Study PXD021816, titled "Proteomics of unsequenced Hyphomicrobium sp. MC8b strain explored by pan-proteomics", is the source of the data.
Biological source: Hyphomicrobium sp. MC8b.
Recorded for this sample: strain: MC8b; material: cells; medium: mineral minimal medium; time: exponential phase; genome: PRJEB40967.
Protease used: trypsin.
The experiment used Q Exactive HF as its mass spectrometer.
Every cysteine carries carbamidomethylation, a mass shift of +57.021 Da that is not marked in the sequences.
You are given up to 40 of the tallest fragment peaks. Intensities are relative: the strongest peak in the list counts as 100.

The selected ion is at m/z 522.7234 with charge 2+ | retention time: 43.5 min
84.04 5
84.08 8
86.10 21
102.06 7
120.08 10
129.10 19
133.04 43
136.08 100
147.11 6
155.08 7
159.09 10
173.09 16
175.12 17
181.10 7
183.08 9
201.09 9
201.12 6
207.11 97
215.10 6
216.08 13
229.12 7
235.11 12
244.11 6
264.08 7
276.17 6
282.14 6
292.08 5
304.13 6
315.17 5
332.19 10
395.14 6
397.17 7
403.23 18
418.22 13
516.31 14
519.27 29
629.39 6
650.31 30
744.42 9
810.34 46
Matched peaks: y1 +R at 175.12, y3 +GW at 418.22, y4 +T at 519.27, y5 +M at 650.31, y6 +C at 810.34, b2 +AY at 235.11, b3 +C at 395.14, a2 at 207.11, internal GW at 244.11, internal CM-CO at 264.08, internal CM at 292.08, Imm-C(cam) at 133.04, Imm-Y at 136.08, Imm-W at 159.09
Shortlist:
  AYCMTGWR: very high
PTMs: only the fixed ones | Molecular formula: C45H65N13O12S2 | Mass error: +0.5 ppm | Bond coverage: 5 of 7 | Observed mass: 1043.432 Da | Stretches of unproven order: A1-Y2, G6-W7